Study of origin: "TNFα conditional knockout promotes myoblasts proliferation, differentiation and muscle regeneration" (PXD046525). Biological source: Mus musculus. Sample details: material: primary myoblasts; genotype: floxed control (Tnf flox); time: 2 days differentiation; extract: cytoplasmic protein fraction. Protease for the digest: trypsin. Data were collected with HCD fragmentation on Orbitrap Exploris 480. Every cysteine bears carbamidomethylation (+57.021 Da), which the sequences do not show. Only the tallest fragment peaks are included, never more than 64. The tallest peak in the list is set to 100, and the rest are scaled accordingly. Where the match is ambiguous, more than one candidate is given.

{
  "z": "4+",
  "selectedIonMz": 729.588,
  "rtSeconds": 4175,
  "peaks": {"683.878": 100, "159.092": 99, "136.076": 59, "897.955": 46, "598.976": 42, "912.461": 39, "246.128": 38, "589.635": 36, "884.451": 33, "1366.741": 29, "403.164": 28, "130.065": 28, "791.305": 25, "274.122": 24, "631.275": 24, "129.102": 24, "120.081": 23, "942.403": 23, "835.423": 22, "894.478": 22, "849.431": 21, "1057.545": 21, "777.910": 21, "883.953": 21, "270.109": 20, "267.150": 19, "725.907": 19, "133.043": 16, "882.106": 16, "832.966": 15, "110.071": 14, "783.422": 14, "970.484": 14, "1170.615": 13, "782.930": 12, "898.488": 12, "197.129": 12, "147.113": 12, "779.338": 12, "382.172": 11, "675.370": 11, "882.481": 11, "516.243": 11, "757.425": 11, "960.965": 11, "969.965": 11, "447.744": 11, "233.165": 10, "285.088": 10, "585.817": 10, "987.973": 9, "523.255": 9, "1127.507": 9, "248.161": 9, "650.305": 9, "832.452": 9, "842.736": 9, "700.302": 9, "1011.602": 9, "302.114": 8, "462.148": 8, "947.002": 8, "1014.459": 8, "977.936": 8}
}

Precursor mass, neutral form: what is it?
Subtract 1.00728 from the m/z and multiply the result by 4: 2914.323 Da.

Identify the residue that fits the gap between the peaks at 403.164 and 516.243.
The two peaks differ by 113.079; this matches leucine or isoleucine (L/I), residue mass 113.084.

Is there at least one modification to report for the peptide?
None to report.

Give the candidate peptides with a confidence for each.
CIELDCWDGPDGMPVIYHGHTLTTK
Certainty: 99%
Also possible: none close

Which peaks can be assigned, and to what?
y1 = 147.11, y2 = 248.16, y7 = 757.43, y8 = 894.48, y8^2+ = 447.74, y9 = 1057.55, y10 = 1170.62, y10^2+ = 585.82, y12 = 1366.74, y12^2+ = 683.88, y14^2+ = 777.91, y15^2+ = 835.42, y16^2+ = 883.95, y16^3+ = 589.64, y17^2+ = 912.46, y18^2+ = 969.97, b2 = 274.12, b3 = 403.16, b4 = 516.24, b5 = 631.28, b6 = 791.31, y1-H2O = 129.10, y12-NH3^2+ = 675.37, y18-H2O^2+ = 960.97, a1 = 133.04, a2 = 246.13, int. PV = 197.13, int. DGP = 270.11, int. WD = 302.11, int. DCW = 462.15, immonium H = 110.07, immonium Y = 136.08, immonium W = 159.09, y16^2+ isotope = 884.45

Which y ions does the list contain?
y1, y2, y7, y8, y9, y10, y12, y14, y15, y16, y17 and y18.

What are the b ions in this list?
b2, b3, b4, b5 and b6.

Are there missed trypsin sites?
No site was missed.